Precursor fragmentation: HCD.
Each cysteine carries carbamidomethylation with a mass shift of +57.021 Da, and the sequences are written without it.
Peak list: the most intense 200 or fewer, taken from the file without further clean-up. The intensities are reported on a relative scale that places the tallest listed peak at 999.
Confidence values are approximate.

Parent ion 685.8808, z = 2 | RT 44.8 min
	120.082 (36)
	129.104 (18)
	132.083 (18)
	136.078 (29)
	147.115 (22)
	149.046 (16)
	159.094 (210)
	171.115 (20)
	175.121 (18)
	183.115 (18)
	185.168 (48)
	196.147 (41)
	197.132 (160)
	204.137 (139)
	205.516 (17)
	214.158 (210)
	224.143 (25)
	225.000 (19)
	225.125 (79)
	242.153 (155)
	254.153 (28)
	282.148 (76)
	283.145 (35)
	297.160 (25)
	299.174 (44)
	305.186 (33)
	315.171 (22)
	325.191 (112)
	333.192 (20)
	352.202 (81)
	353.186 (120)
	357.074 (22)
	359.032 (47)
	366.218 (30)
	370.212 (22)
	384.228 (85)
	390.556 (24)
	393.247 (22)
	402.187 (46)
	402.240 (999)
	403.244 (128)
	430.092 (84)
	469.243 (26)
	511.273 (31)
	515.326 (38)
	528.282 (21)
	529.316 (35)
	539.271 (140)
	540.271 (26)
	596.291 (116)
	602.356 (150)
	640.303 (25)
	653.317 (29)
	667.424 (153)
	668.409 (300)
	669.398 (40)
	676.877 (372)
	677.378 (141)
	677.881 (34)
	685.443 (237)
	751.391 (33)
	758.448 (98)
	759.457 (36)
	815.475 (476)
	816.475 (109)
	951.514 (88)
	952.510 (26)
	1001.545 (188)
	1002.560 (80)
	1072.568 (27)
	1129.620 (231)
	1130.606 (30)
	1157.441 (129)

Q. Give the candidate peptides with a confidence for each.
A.
#1 QLGAWGGVSIPTGK	99%

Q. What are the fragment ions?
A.
- y1-18, 129.104
- y1, 147.115
- W immonium, 159.094
- int. LG, 171.115
- y2, 204.137
- a2, 214.158
- b2-18, 224.143
- b2-17, 225.125
- b2, 242.153
- b3-17, 282.148
- b3, 299.174
- y3, 305.186
- b4-18, 352.202
- b4-17, 353.186
- b4, 370.212
- y4-18, 384.228
- y4, 402.240
- y4+i, 403.244
- y5, 515.326
- y11-17^2, 528.282
- b5-17, 539.271
- b5-17+i, 540.271
- b6-17, 596.291
- y6, 602.356
- b7-17, 653.317
- precursor-18^2, 676.877
- precursor-18^2+i, 677.378
- precursor-18^2+2i, 677.881
- b8-18, 751.391
- y8, 758.448
- y8+i, 759.457
- y9, 815.475
- y9+i, 816.475
- b10-18, 951.514
- b10-18+i, 952.510
- y10, 1001.545
- y12, 1129.620

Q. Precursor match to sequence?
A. Since the calculated m/z is 685.8750, the error works out to +8.5 ppm.

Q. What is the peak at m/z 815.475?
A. Ion y9 is the peak at m/z 815.475: the last 9 residues (GGVSIPTGK), charge 1+.

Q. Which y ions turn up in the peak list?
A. y1, y2, y3, y4, y5, y6, y8, y9, y10 and y12.